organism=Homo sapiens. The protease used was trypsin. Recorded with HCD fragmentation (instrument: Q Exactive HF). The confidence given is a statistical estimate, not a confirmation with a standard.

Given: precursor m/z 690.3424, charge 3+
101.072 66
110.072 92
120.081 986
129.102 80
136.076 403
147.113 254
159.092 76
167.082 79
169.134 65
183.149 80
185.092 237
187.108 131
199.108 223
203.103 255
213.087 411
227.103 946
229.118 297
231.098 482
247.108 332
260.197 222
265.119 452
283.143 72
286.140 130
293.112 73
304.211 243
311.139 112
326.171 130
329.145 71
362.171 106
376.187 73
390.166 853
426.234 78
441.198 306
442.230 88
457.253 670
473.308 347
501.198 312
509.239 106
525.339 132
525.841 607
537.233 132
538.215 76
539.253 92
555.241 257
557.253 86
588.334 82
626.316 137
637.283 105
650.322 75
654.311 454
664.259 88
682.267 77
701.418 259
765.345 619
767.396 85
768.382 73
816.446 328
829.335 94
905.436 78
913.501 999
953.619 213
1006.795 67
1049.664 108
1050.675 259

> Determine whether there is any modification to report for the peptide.
No, none.

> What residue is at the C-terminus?
K (lysine).

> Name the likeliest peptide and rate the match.
EYPEYFLDVPDLDNVIK
Est. probability: 99%

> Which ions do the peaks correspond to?
- 120.081: immonium F
- 129.102: y1-H2O
- 136.076: immonium Y
- 147.113: y1
- 185.092: int PD-CO
- 199.108: int PE-CO
- 213.087: int PD
- 227.103: int PE
- 229.118: int LD
- 260.197: y2
- 265.119: a2
- 283.143: int YF-CO
- 293.112: b2
- 311.139: int YF
- 326.171: int PDL
- 329.145: int DNV
- 362.171: a3
- 376.187: int FLD
- 390.166: b3
- 441.198: int PDLD
- 442.230: int LDNV
- 457.253: y8^2
- 473.308: y4
- 501.198: b4-H2O
- 537.233: int PEYF
- 539.253: int YFLD
- 555.241: int PDLDN
- 588.334: y5
- 650.322: int PEYFL
- 654.311: int PDLDNV
- 664.259: b5-H2O
- 682.267: b5
- 701.418: y6
- 765.345: int PEYFLD
- 767.396: y13-NH3^2
- 816.446: y7
- 829.335: b6
- 913.501: y8

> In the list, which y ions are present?
y1, y2, y4, y5, y6, y7 and y8.

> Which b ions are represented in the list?
b2, b3, b5 and b6.

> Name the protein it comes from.
Very-long-chain 3-oxoacyl-CoA reductase (HSD17B12, Q53GQ0), residues 139 to 155.